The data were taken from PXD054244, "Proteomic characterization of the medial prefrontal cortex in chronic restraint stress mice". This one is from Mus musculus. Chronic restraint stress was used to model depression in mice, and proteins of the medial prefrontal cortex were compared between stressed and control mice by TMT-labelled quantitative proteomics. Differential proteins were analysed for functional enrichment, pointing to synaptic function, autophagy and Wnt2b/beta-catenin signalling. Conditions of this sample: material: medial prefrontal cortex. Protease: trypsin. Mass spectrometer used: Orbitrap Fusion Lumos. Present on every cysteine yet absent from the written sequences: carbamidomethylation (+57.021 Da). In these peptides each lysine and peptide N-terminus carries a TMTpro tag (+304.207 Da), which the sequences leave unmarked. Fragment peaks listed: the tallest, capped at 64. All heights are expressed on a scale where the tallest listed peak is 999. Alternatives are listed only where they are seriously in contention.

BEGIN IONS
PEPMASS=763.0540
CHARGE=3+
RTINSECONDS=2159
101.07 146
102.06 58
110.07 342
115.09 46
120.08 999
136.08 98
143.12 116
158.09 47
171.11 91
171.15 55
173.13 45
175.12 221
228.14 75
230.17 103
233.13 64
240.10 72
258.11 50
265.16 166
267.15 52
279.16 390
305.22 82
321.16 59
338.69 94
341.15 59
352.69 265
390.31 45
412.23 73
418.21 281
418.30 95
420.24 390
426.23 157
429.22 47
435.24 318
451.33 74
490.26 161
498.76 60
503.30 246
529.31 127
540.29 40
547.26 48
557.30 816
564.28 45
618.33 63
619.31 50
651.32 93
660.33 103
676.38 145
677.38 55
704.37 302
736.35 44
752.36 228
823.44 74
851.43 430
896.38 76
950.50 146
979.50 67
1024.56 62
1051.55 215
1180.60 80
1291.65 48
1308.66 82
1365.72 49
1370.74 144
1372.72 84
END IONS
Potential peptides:
  DHFFQQETVVTSEPYR: 0.99
PTMs: only the fixed ones | Chemical formula: C97[13C]7H152N24[15N]2O32 | Calculated monoisotopic mass: 2286.1242 Da | Mass error: +7.0 ppm | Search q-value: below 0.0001 | Species: Mus musculus
Ion assignments: 120.08 -> F immonium | 557.30 -> b2 | 851.43 -> b4 | 279.16 -> b2²⁺ | 420.24 -> b1 | 110.07 -> H immonium | 435.24 -> y3 | 704.37 -> b3 | 418.21 -> y3-NH3 | 352.69 -> b3²⁺ | 752.36 -> y6 | 175.12 -> y1 | 1051.55 -> y9 | 490.26 -> b5²⁺ | 426.23 -> b4²⁺ | 101.07 -> Q immonium | 950.50 -> y8 | 676.38 -> a3 | 529.31 -> a2 | 660.33 -> b8-H2O²⁺ | 136.08 -> Y immonium | 651.32 -> y5 | 1308.66 -> y11 | 305.22 -> tag ion | 1180.60 -> y10 | 823.44 -> a4 | 240.10 -> internal-QE-H2O | 979.50 -> b5 | 321.16 -> y2-NH3 | 102.06 -> E immonium | 258.11 -> internal-QE | 547.26 -> y4-NH3 | 158.09 -> y1-NH3 | 564.28 -> y4